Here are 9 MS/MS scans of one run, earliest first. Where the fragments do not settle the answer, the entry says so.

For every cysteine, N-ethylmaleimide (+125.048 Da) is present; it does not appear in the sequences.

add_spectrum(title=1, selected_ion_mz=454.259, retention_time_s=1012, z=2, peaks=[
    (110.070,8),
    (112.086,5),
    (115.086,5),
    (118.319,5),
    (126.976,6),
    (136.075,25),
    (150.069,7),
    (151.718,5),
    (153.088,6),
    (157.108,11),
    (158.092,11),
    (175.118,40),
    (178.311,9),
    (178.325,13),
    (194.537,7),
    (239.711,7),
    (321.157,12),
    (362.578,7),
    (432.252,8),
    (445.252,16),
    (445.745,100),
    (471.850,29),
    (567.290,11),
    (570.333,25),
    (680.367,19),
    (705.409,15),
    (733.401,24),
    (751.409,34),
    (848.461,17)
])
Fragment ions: 175.12 (y1 +R); 567.29 (y5); 680.37 (y6 +L); 751.41 (y7 +A); 570.33 (b6); 733.40 (b7 +Y); 157.11 (y1-H2O); 158.09 (y1-NH3); 321.16 (y2-NH3); 445.25 (precursor-H2O^2+); 445.75 (precursor-NH3^2+); 112.09 (imm. R-NH3); 136.08 (imm. Y)
Peptide: RALGTAYR (90%)
Intensity explained: 68%; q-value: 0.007; Residues the ladder does not order: G4-A6

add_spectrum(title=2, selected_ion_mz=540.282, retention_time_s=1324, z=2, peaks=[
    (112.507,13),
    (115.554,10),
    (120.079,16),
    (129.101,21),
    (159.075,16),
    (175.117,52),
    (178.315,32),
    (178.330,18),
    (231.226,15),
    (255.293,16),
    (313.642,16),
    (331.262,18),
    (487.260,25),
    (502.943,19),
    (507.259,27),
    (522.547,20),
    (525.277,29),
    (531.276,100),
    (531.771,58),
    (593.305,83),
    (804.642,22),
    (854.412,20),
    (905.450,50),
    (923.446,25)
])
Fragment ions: no assignments
Peptide: not identified

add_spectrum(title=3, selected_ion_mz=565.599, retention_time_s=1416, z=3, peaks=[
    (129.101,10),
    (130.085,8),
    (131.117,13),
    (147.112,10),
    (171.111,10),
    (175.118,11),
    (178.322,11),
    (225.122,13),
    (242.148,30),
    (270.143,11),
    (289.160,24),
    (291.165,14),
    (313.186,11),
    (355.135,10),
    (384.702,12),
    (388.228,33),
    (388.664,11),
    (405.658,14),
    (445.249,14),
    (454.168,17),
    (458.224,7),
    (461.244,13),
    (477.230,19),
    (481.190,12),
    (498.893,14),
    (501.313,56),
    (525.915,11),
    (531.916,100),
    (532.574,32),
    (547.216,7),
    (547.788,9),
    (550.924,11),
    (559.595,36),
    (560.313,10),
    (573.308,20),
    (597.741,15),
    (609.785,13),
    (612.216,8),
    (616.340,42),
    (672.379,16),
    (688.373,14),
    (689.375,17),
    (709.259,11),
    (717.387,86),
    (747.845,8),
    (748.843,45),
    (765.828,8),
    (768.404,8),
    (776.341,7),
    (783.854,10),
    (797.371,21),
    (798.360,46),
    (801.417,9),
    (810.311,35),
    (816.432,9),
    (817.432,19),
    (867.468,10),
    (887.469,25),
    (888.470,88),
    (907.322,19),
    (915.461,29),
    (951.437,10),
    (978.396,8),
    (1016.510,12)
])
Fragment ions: no assignments
Peptide: no peptide assigned
Some peaks fit a peptide that may have been co-isolated: LQAQQVATGGR (2+), giving 175.12 (y1); 242.15 (b2); 289.16 (y3); 313.19 (b3); 461.24 (y5); 560.31 (y6); 688.37 (y7); 816.43 (y8); 887.47 (y9)

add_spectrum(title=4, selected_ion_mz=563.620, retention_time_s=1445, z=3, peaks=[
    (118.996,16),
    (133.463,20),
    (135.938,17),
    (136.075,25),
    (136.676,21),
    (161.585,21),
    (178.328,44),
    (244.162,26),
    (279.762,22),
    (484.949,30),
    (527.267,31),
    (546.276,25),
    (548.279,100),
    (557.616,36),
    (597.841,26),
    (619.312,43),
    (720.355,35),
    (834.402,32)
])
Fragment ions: 548.28 (y5); 619.31 (y6 +A); 720.36 (y7 +T); 834.40 (y8 +N); 527.27 (b8-NH3^2+); 557.62 (precursor-H2O^3+); 136.08 (imm. Y)
Peptide: KRPYFYNTATQGSR (90%)
Intensity explained: 53%; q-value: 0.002; Residues the ladder does not order: K1-Y6, T10-R14

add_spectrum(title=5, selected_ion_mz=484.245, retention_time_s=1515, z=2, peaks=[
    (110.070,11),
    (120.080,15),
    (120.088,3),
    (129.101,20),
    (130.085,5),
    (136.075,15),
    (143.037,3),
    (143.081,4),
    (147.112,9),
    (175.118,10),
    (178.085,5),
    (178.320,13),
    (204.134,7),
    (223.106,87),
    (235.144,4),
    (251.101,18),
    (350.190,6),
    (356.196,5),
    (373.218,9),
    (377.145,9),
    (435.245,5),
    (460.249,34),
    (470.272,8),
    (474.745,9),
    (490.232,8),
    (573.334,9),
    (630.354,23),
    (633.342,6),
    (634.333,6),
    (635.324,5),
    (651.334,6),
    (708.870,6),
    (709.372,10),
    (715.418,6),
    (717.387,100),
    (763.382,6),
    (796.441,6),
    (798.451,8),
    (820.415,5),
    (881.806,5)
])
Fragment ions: 175.12 (y1 +R); 373.22 (y3 +PT); 460.25 (y4 +S); 573.33 (y5 +I); 630.35 (y6 +G); 717.39 (y7 +S); 251.10 (b2 +SY); 350.19 (y7-H2O^2+); 377.15 (b4-H2O); 490.23 (b5-H2O); 223.11 (a2); 136.08 (imm. Y)
Peptide: SYSGISPTR (98%)
Intensity explained: 62%; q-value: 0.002; Residues the ladder does not order: S1-Y2, P7-T8

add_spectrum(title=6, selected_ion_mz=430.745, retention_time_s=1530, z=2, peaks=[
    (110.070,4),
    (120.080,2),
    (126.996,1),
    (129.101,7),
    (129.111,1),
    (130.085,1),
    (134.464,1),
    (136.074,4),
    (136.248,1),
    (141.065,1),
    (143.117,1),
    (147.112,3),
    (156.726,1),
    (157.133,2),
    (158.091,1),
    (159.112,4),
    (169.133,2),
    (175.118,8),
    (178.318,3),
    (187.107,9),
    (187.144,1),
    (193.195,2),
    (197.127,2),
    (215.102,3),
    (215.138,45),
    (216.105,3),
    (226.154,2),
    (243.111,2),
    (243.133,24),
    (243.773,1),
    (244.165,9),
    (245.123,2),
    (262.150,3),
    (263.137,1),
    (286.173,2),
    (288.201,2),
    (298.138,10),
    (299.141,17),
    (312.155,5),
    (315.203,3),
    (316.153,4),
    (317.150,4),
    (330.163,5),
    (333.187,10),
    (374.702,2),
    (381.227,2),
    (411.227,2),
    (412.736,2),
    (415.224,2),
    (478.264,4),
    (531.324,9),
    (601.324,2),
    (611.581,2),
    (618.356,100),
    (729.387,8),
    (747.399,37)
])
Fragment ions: 175.12 (y1 +R); 262.15 (y2 +S); 333.19 (y3 +A); 531.32 (y5 +VV); 618.36 (y6 +S); 747.40 (y7 +E); 243.13 (b2 +IE); 330.16 (b3 +S); 158.09 (y1-NH3); 245.12 (y2-NH3); 415.22 (y4-NH3); 601.32 (y6-NH3); 729.39 (y7-H2O); 312.16 (b3-H2O); 411.23 (b4-H2O); 215.14 (a2); 159.11 (internal SV-CO); 187.11 (internal SV); 286.17 (internal SVV)
Peptide: IESVVASR (90%)
Intensity explained: 71%; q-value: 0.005; Residues the ladder does not order: none

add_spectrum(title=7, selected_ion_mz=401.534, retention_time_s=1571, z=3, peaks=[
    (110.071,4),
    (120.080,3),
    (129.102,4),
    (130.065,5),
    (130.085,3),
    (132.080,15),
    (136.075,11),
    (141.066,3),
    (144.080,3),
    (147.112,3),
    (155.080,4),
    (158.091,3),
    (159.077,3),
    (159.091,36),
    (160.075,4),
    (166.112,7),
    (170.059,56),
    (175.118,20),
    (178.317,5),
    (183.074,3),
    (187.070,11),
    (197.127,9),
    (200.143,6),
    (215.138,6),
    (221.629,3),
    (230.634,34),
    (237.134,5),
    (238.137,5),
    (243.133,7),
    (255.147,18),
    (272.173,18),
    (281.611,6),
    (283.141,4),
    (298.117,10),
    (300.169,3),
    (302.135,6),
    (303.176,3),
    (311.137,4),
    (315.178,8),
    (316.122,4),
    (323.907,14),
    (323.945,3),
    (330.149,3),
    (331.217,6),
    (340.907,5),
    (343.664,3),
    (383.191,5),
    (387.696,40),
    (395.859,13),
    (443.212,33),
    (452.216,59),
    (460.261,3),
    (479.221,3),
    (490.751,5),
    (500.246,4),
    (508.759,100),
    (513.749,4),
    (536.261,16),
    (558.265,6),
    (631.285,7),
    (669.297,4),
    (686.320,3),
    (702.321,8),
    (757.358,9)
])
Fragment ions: 175.12 (y1 +R); 331.22 (y2 +R); 166.11 (y2^2+); 460.26 (y3 +E); 230.63 (y3^2+); 387.70 (y6^2+ +AQD); 452.22 (y7^2+ +E); 508.76 (y8^2+ +L); 300.17 (b2 +WL); 500.25 (b4 +EA); 158.09 (y1-NH3); 221.63 (y3-H2O^2+); 558.27 (y4-NH3); 686.32 (y5-NH3); 343.66 (y5-NH3^2+); 757.36 (y6-NH3); 443.21 (y7-H2O^2+); 272.17 (a2); 395.86 (precursor-NH3^3+); 215.14 (internal LE-CO); 243.13 (internal LE); 159.09 (imm. W)
Peptide: WLEAQDERR (98%)
Intensity explained: 58%; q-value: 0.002; Residues the ladder does not order: Q5-D6

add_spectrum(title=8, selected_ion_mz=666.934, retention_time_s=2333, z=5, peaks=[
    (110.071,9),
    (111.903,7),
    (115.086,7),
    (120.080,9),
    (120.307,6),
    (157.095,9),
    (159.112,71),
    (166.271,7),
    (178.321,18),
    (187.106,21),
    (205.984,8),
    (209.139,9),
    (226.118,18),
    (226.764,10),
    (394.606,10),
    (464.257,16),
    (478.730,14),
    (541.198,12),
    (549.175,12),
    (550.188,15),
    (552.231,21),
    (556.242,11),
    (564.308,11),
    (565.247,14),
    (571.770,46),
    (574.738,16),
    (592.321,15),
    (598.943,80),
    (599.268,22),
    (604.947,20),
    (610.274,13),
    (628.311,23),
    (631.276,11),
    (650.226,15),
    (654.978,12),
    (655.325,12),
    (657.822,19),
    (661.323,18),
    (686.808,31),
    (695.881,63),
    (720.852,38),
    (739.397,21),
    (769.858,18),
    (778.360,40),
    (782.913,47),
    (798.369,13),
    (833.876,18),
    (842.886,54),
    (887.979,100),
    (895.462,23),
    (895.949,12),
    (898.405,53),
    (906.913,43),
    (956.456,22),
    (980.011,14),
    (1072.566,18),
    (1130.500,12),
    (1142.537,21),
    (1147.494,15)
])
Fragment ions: 695.88 (y13^2+); 464.26 (y13^3+); 739.40 (y14^2+ +S); 782.91 (y15^2+ +S); 887.98 (y17^2+ +PL); 592.32 (y17^3+); 980.01 (y19^2+ +PS); 1147.49 (b11); 686.81 (b13^2+ +PQ); 565.25 (b11-H2O^2+); 769.86 (b15-H2O^2+); 110.07 (imm. H)
Peptide: TPSSAYHNTTSPQPSPLSSPALTASHRPSTPR (60%) or other (40%)

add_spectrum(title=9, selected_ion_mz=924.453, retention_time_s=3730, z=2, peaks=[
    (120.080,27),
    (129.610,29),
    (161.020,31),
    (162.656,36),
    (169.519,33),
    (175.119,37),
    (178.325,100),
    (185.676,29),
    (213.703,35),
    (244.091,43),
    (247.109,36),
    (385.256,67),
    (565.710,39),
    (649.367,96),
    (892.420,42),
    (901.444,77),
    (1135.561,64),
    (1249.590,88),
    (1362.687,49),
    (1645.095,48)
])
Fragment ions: 175.12 (y1 +R); 385.26 (y3 +PL); 649.37 (y5 +YT); 1135.56 (y9); 1362.69 (y11 +LN)
Peptide: IEQDLNDEEIYTPLR (90%)
Intensity explained: 31%; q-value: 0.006; Residues the ladder does not order: I1-D4, L5-N6, D7-I10, Y11-T12, P13-L14

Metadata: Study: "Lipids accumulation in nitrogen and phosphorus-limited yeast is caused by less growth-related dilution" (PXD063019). Organisms in this study: Yarrowia lipolytica and Rhodotorula toruloides. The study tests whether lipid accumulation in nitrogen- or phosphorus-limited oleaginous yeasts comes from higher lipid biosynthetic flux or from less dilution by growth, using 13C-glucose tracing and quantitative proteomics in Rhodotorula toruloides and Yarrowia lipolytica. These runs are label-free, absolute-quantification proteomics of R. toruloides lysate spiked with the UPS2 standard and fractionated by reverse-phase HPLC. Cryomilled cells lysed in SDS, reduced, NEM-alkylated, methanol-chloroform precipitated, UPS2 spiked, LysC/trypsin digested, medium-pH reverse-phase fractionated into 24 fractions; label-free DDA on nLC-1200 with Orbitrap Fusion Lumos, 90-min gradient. Recorded for this sample: strain: IFO0880; material: cells; method: label-free data-dependent acquisition, Orbitrap Fusion Lumos. The sample was digested using trypsin. The data were collected using HCD fragmentation.